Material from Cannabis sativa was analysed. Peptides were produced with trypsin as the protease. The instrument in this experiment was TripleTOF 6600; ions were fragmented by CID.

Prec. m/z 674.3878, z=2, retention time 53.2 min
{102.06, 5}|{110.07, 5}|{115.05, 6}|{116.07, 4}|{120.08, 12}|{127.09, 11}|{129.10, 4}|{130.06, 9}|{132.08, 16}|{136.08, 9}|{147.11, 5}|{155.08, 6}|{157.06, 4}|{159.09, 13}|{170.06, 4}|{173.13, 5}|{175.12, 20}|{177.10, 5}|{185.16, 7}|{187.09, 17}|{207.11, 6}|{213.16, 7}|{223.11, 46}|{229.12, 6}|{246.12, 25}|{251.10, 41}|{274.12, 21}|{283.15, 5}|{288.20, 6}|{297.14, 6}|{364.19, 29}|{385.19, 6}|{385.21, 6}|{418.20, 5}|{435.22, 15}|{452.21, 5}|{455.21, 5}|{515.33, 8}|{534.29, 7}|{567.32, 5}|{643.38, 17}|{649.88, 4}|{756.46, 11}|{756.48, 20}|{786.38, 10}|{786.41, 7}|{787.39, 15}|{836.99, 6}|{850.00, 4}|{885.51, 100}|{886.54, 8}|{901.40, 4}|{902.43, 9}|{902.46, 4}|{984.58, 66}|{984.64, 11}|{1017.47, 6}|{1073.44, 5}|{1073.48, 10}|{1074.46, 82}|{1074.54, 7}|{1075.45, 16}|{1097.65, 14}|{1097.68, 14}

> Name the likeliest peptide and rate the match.
SYLVELQQIVR (almost certain)

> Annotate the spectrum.
y1	175.12
y4	515.33
y5	643.38
y6	756.48
y7	885.51
y8	984.58
y9	1097.68
b2	251.10
b3	364.19
a2	223.11
internal LV	213.16
internal VE	229.12
imm E	102.06
imm Y	136.08

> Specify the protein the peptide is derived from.
Heat shock 70 kDa protein 17 (F8388_021292, A0A7J6GFI1), residues 857 to 867; it is shared, with other genes numbering 2.

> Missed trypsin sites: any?
Count: 0.